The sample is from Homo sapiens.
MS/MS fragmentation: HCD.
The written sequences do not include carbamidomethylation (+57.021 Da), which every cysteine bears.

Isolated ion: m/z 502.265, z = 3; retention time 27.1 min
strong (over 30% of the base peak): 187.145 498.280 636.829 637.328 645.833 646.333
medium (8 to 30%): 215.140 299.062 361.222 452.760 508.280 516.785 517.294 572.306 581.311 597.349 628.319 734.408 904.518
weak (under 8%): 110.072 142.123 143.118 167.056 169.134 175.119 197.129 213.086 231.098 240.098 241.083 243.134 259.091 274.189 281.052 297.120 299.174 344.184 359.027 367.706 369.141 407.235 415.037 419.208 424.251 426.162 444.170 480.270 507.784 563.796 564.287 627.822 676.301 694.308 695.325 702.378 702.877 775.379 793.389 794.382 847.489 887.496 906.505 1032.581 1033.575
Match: TLEEQGLHVHSVR
Confidence in the match: high
Formula: C64H105N21O21
Calculated monoisotopic mass: 1503.7794 Da
Organism: Homo sapiens
Precursor neutral mass: 1503.773 Da
Labelled peaks: imm H 110.072, y1 175.119, a2 187.145, b2-H2O 197.129, b2 215.140, internal EE-CO 231.098, internal EE-H2O 241.083, internal LE 243.134, internal EE 259.091, y2 274.189, y5^2 299.174, b3 344.184, y3 361.222, y6^2 367.706, y7^2 424.251, internal EEQG 444.170, y8^2 452.760, y4-H2O 480.270, y4 498.280, y9-H2O^2 507.784, y9-NH3^2 508.280, y9^2 516.785, b10-H2O^2 563.796, b10-NH3^2 564.287, y10-H2O^2 572.306, y10^2 581.311, y5 597.349, y11-H2O^2 636.829, y11-NH3^2 637.328, y11^2 645.833, y11^2 iso1 646.333, y12^2 702.378, y12^2 iso1 702.877, y6 734.408, y7 847.489, y8-NH3 887.496, y8 904.518, y9 1032.581